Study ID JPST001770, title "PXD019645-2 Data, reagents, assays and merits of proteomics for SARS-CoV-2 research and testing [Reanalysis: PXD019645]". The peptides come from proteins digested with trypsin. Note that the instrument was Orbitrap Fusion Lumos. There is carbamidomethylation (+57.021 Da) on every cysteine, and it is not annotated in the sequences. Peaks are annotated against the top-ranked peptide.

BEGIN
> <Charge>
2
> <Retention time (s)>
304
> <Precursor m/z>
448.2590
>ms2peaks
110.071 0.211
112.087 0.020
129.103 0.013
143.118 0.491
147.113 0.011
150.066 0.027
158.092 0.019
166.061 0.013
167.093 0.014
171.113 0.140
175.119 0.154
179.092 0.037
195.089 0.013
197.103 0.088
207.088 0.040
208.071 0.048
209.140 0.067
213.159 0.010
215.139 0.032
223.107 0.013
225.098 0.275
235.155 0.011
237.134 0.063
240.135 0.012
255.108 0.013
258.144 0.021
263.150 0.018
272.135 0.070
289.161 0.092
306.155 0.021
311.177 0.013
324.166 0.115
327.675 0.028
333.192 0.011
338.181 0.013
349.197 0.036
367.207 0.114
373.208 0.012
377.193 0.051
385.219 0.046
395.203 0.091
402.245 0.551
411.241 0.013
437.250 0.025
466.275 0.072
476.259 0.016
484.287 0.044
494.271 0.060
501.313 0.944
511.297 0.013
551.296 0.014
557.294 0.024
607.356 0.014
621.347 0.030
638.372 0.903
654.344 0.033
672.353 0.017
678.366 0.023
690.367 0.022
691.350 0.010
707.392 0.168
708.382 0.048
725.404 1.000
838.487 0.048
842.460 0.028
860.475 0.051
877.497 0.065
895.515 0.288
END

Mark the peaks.
y_6 (725.40), y_4 (501.31), y_5 (638.37), y_3 (402.25), a_2 (143.12), precursor (895.52), SH internal (225.10), imm H (110.07), y_6-H2O (707.39), y_1 (175.12), b_2 (171.11), SHV internal (324.17), a_4 (367.21), y_2 (289.16), b_4 (395.20), SH-CO internal (197.10), a_5 (466.28), y_2-NH3 (272.14), HV-CO internal (209.14), HV internal (237.13), b_5 (494.27), b_4-H2O (377.19), y_7 (838.49), y_6-NH3 (708.38), y_3-NH3 (385.22), y_4-NH3 (484.29), SH-H2O internal (207.09), y_5-NH3 (621.35), LSHV internal (437.25), b_3 (258.14), SHV-H2O internal (306.16), imm R-NH3 (112.09), y_1-NH3 (158.09), b_5-H2O (476.26), b_6 (607.36), LSH internal (338.18), y_5-NH3++ (311.18), b_3-H2O (240.14), VL internal (213.16)

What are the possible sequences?
1. GLSHVLNR, probability 99%

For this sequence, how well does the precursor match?
Since the calculated m/z is 448.2591, the error works out to -0.1 ppm.

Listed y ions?
y1, y2, y3, y4, y5, y6 and y7.

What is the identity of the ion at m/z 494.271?
m/z 494.271 is assigned as b_5, that is, the first 5 residues (GLSHV), charge 1+.

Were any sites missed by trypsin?
Missed sites: 0.